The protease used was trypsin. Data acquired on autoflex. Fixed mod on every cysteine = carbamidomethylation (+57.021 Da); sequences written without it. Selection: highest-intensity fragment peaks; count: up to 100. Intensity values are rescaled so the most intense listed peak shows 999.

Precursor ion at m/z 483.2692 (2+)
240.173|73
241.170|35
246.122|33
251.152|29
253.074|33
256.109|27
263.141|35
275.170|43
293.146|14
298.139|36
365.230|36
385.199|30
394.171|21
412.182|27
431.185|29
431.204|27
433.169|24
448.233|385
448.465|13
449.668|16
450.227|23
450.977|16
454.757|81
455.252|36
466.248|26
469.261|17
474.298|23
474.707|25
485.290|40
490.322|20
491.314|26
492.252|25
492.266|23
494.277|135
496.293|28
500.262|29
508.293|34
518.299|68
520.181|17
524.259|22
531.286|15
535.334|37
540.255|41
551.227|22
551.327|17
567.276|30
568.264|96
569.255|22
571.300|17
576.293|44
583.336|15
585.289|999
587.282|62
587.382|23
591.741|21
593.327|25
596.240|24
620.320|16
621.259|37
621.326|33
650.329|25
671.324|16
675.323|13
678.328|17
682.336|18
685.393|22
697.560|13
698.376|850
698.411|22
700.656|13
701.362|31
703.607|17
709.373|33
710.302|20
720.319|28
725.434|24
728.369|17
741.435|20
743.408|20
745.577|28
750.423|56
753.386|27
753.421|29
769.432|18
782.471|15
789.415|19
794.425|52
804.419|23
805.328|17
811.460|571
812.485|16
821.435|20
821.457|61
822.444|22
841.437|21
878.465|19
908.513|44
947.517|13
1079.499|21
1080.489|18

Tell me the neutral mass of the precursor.
Taking the proton mass 1.00728 off the m/z and then multiplying by 2 gives 964.524 Da.

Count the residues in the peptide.
The peptide has 8 residues.

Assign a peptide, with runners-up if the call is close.
GPLLHCLR
Confidence: 0.99

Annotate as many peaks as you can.
y3 at 448.233, y4 at 585.289, y4++ at 293.146, y5 at 698.376, y6 at 811.460, y7 at 908.513, y7++ at 454.757, b5 at 518.299, b6 at 678.328, y3-NH3 at 431.204, y4-H2O at 567.276, y4-NH3 at 568.264, y6-NH3 at 794.425, a3 at 240.173, int(LLHC) at 524.259

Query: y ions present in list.
y3, y4, y5, y6 and y7.

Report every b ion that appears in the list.
b5 and b6.